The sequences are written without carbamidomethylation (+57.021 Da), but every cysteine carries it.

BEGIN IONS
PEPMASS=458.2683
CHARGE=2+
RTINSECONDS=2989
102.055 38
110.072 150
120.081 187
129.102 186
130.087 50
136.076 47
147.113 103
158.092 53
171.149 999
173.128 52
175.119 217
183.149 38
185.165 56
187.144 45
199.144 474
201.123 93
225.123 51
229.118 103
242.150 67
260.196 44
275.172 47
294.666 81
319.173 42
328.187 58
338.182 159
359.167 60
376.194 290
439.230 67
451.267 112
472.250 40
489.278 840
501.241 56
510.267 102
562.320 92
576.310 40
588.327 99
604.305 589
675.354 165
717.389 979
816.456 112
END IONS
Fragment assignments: 175.119 [y1], 319.173 [y3], 376.194 [y4], 489.278 [y5], 604.305 [y6], 717.389 [y7], 816.456 [y8], 199.144 [b2], 158.092 [y1-NH3], 359.167 [y4-NH3], 472.250 [y5-NH3], 171.149 [a2], 201.123 [int. ID-CO], 229.118 [int. ID], 328.187 [int. VID]
Best candidate: VVIDLGGSR (near certain)
Modifications: none; Formula: C39H70N12O13; Mass error: +3.8 ppm; Bonds covered: 7 of 8; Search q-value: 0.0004; From protein: Protein DOP1B (DOP1B, Q9Y3R5); Taxon: Homo sapiens; Observed mass: 914.522 Da

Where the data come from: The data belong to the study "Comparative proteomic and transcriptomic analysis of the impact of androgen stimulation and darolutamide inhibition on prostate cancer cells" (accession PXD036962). Species: Homo sapiens. Sample details: strain: VCaP; material: prostate cancer cell line. The protein sample was treated with trypsin for digestion. Instrument = Q Exactive Plus; fragmentation = HCD.